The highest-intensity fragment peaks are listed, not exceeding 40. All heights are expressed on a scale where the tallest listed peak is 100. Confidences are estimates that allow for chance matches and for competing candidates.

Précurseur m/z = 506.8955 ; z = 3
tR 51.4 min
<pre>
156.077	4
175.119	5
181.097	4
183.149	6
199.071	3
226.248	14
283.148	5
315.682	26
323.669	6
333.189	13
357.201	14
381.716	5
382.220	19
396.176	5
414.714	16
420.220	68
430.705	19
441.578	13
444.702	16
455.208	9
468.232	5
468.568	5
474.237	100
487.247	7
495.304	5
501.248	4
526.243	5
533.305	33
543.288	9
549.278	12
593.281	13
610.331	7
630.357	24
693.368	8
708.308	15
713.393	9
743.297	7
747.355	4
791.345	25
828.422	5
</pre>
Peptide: GRS[Phospho]VLDT[Phospho]PLSSAR
Reliability: 0.99
Elemental formula: C56H101N19O26P2
Monoisotopic mass: 1517.6640 Da
Mass error: +0.4 ppm
Matched intensity: 75%
Protein's organism: Arabidopsis thaliana
Neutral mass: 1517.665 Da
Residues the ladder does not order: G1-L5, S11-A12
Identified fragments: y1 at 175.119, b3-H3PO4 at 283.148, y6^2 at 315.682, y3 at 333.189, y7-H3PO4^2 at 357.201, b4-H3PO4 at 382.220, b7-H3PO4^2 at 396.176, y8-H3PO4^2 at 414.714, y4 at 420.220, b8-H3PO4^2 at 444.702, prec-H3PO4^3 at 474.237, b5-H3PO4 at 495.304, b9-H3PO4^2 at 501.248, y5 at 533.305, b5 at 593.281, b6-H3PO4 at 610.331, y6 at 630.357, b6 at 708.308, y7-H3PO4 at 713.393, b7-H3PO4 at 791.345, y8-H3PO4 at 828.422

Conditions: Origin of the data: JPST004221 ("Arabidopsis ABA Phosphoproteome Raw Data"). Taxon: Arabidopsis thaliana. Sample details: strain: Col-0; genotype: wild type; material: shoot; treatment: abscisic acid (ABA); dose: 50 µM; time: 90 min; extract: phosphopeptide enrichment (HAMMOC). Digest: trypsin. Mass spectrometer: Q Exactive. Fragmentation method: HCD.